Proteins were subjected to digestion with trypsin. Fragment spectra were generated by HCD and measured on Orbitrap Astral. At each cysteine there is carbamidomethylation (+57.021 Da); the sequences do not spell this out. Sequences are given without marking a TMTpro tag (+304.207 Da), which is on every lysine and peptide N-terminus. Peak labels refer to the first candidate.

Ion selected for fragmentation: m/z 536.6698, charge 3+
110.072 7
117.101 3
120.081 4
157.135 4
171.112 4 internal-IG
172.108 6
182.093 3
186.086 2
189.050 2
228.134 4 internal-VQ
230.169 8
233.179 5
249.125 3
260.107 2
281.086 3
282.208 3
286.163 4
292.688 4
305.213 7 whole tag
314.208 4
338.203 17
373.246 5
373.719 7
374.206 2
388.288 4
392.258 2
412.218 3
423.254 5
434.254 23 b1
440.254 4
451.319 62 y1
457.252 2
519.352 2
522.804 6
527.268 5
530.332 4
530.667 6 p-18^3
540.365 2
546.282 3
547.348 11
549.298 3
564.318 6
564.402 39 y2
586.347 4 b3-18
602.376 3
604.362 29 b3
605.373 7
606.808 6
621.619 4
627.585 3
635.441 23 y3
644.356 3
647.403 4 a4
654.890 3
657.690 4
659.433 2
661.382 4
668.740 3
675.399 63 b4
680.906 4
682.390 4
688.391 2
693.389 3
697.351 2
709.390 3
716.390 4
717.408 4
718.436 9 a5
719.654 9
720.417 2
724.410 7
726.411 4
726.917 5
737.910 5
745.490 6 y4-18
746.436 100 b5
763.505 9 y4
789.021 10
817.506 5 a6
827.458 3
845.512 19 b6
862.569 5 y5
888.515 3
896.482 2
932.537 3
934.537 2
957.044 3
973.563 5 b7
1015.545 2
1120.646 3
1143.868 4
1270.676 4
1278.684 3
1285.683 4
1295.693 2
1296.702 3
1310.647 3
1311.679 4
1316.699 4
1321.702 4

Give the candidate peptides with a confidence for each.
EIGAAVQALK (near certain, 99%)

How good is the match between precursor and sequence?
A theoretical m/z of 536.6707 puts the error at -1.7 ppm.

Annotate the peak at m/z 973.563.
The peak at m/z 973.563 belongs to b7, i.e. the first 7 residues (EIGAAVQ), charge 1+.

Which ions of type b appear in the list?
b1, b3, b4, b5, b6 and b7.

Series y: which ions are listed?
y1, y2, y3, y4 and y5.